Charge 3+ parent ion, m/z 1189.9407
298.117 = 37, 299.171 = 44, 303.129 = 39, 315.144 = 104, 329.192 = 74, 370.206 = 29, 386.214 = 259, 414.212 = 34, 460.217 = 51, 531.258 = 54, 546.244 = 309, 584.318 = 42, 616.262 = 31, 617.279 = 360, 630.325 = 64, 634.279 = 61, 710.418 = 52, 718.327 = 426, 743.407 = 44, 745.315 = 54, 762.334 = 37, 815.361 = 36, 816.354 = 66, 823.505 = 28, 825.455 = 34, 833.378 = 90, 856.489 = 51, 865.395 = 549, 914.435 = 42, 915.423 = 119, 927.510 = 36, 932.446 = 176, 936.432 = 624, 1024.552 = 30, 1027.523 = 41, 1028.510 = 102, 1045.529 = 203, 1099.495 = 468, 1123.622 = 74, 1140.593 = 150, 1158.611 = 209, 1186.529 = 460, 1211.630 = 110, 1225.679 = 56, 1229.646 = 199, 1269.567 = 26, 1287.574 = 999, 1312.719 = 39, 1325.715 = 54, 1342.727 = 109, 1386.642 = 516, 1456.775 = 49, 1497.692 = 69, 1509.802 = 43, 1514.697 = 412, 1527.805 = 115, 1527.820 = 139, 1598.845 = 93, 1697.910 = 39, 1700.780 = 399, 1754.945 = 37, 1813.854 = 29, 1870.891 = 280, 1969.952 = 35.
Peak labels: y3 +PGR at 329.192, y4 +G at 386.214, y5 +C[Carbamidomethyl] at 546.244, y6 +A at 617.279, y7 +T at 718.327, y8 +F at 865.395, y9 +A at 936.432, y10 +Y at 1099.495, y11 +S at 1186.529, y12 +T at 1287.574, y13 +V at 1386.642, y14 +Q at 1514.697, y15 +W at 1700.780, y16 +L at 1813.854, y17 +G at 1870.891, y18 +V at 1969.952, b3 +TNS at 303.129, b6 +PAY at 634.279, b7 +Q at 762.334, b8 +A at 833.378, b9 +V at 932.446, b10 +L at 1045.529, b11 +L at 1158.611, b12 +A at 1229.646, b13 +L at 1342.727, b14 +N at 1456.775, b15 +A at 1527.820, b16 +A at 1598.845, b17 +V at 1697.910, b18 +G at 1754.945, y12-H2O at 1269.567, b7-NH3 at 745.315, b8-H2O at 815.361, b8-NH3 at 816.354, b9-H2O at 914.435, b9-NH3 at 915.423, b10-H2O at 1027.523, b10-NH3 at 1028.510, b11-H2O at 1140.593, b12-H2O at 1211.630, b13-NH3 at 1325.715, b15-H2O at 1509.802, internal QAV at 299.171, internal WQ at 315.144, internal ALNA at 370.206, internal WQV at 414.212, internal PAYQ at 460.217, internal PAYQA at 531.258, internal PAYQAV at 630.325
Possible identities:
1. TNSPAYQAVLLALNAAVGLWQVTSYAFTAC[Carbamidomethyl]GPGR: high
Molecular formula: C161H247N43O47S
Explained intensity: 92%
Measured neutral mass: 3566.800 Da

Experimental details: Conditions of this sample: organism: Helicobacter pylori. For digestion, trypsin was used.